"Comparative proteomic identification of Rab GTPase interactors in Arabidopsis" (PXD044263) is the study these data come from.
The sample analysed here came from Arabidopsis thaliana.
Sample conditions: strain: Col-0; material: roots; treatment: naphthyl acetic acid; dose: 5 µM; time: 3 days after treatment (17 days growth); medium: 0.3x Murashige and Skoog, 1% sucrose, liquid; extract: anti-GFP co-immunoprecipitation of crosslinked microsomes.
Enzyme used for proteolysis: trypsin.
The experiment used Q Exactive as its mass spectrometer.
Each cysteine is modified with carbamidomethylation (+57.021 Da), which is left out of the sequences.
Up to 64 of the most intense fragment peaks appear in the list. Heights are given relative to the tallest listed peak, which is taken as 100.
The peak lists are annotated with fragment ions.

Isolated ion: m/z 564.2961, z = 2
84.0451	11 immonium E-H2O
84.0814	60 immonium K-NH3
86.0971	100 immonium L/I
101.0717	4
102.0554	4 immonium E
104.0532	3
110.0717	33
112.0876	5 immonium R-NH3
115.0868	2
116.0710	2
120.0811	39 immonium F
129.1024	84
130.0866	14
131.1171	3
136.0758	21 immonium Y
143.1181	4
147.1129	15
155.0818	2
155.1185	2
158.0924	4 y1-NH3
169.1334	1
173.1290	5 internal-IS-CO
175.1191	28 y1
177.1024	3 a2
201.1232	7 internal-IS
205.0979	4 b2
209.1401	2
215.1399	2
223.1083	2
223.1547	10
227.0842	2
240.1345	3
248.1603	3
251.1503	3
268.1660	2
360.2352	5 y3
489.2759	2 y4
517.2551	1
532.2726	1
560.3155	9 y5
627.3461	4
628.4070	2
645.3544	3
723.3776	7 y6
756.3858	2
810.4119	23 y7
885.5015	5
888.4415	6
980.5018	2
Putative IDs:
- FGISYAEGKR [99%]
Calculated mass: 1126.5771 Da | Precursor mass error: +0.5 ppm | Intensity explained: 60% | Bond coverage: 7 of 9 | Measured neutral mass: 1126.578 Da